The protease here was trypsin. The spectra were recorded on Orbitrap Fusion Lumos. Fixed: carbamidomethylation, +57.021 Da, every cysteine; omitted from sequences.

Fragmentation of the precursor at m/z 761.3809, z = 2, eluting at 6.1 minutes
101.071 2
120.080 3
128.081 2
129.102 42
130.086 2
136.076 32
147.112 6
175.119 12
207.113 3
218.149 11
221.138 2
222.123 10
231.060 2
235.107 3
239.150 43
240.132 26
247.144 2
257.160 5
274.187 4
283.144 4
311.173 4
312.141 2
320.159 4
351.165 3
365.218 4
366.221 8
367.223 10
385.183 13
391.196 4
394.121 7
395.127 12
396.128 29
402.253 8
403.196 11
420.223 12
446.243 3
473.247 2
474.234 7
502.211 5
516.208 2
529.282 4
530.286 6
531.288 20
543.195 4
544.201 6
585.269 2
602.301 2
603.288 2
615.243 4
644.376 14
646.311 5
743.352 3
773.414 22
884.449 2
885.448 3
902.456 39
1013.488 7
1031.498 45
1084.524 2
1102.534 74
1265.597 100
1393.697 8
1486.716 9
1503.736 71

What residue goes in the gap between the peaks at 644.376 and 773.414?
Between the peaks lies a gap of 129.038, matching glutamate (E), for which the residue mass is 129.043.

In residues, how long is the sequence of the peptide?
12 residues.

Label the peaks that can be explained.
175.119  y1 +R
274.187  y2 +V
531.288  y4 +EQ
644.376  y5 +L
773.414  y6 +E
902.456  y7 +E
1031.498  y8 +E
1102.534  y9 +A
1265.597  y10 +Y
1393.697  y11 +K
257.160  b2 +QK
420.223  b3 +Y
884.449  y7-H2O
1013.488  y8-H2O
1084.524  y9-H2O
239.150  b2-H2O
240.132  b2-NH3
403.196  b3-NH3
473.247  b4-H2O
474.234  b4-NH3
101.071  a1
207.113  internal-YA-CO
235.107  internal-YA
136.076  Imm-Y

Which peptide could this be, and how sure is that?
QKYAEEELEQVR (prob. 99%)

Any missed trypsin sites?
1 skipped, after K2.

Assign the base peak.
Peak at m/z 1265.597, assigned y10: the last 10 residues (YAEEELEQVR), charge 1+.